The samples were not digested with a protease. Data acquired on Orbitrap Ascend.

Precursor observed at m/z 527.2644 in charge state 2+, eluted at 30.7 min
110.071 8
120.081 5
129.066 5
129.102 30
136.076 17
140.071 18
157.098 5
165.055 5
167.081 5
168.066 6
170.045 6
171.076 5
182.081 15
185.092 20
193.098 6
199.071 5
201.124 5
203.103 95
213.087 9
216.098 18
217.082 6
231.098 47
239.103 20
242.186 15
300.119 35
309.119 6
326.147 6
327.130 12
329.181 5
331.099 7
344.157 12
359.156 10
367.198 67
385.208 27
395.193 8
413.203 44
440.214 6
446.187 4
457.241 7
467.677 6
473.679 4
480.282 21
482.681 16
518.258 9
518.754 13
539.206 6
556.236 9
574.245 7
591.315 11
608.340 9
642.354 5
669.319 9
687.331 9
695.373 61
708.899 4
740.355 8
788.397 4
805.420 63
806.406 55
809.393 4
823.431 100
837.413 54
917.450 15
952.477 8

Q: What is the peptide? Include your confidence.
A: TEQSQIKGY
Match probability: 99%

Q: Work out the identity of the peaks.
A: 182.081 -> y1, 239.103 -> y2, 367.198 -> y3, 480.282 -> y4, 608.340 -> y5, 695.373 -> y6, 823.431 -> y7, 952.477 -> y8, 231.098 -> b2, 359.156 -> b3, 446.187 -> b4, 574.245 -> b5, 687.331 -> b6, 591.315 -> y5-NH3, 805.420 -> y7-H2O, 806.406 -> y7-NH3, 213.087 -> b2-H2O, 556.236 -> b5-H2O, 669.319 -> b6-H2O, 203.103 -> a2, 518.258 -> p-H2O++, 518.754 -> p-NH3++, 216.098 -> internal QS, 242.186 -> internal IK, 326.147 -> internal QSQ-H2O, 329.181 -> internal SQI, 344.157 -> internal QSQ, 457.241 -> internal QSQI, 136.076 -> immonium Y

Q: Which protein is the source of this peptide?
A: Gamma-secretase subunit PEN-2 (PSENEN, Q9NZ42), residues 48 to 56.

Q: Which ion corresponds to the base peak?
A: Peak at m/z 823.431, assigned y7: the last 7 residues (QSQIKGY), charge 1+.